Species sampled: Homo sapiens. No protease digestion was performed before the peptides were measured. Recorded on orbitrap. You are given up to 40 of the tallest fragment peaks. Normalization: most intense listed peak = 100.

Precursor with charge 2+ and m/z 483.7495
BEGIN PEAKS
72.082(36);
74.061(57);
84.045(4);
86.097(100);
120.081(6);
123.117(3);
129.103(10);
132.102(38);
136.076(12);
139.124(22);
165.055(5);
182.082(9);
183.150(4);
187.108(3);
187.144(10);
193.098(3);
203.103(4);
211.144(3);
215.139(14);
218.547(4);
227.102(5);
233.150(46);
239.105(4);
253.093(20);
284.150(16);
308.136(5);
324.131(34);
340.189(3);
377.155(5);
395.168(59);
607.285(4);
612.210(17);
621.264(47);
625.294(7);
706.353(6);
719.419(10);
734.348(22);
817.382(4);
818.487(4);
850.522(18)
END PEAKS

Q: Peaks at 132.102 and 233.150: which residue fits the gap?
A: The distance between the peaks is 101.048, which fits the residue mass of threonine (T), 101.048.

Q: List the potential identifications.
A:
* DHAAPEITL | 99%

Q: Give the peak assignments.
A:
  74.061 imm. T
  84.045 imm. E-H2O
  86.097 imm. L/I
  132.102 y1
  215.139 y2-H2O
  227.102 internal-PE
  233.150 y2
  253.093 b2
  324.131 b3
  340.189 internal-PEI
  377.155 b4-H2O
  395.168 b4
  621.264 b6
  706.353 a7
  734.348 b7
  817.382 b8-H2O

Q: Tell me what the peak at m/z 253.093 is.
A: m/z 253.093: b2, the first 2 residues (DH), charge 1+.

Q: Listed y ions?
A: y1 and y2.